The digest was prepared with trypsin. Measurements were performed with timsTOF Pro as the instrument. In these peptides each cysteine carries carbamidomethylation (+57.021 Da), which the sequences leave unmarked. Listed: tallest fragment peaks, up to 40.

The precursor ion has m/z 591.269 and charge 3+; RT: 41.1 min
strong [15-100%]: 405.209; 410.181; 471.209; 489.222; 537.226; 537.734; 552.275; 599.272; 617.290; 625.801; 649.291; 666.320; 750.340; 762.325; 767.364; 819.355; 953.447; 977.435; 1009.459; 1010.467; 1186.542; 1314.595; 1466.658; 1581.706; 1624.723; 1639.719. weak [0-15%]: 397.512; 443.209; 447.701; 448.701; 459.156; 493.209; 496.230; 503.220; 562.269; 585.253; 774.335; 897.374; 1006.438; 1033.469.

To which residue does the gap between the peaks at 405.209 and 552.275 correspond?
The observed gap, 147.066, agrees with the residue mass of phenylalanine (F), 147.068.

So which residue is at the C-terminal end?
Arginine (R)

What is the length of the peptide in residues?
14 residues.

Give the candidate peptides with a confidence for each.
GRPCQYGWTNFETR (0.99)

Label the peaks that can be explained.
405.209 -> y3, 410.181 -> b7++, 471.209 -> b4, 503.220 -> b8++, 552.275 -> y4, 599.272 -> b5, 649.291 -> y5-NH3, 666.320 -> y5, 750.340 -> y6-NH3, 762.325 -> b6, 767.364 -> y6, 819.355 -> b7, 953.447 -> y7, 1010.467 -> y8

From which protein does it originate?
Ladderlectin-like (LOC113089734, A0A6P6NTG2, Carassius auratus), residues 26 to 39 (shared; other genes: 1).

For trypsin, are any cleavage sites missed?
Zero missed sites.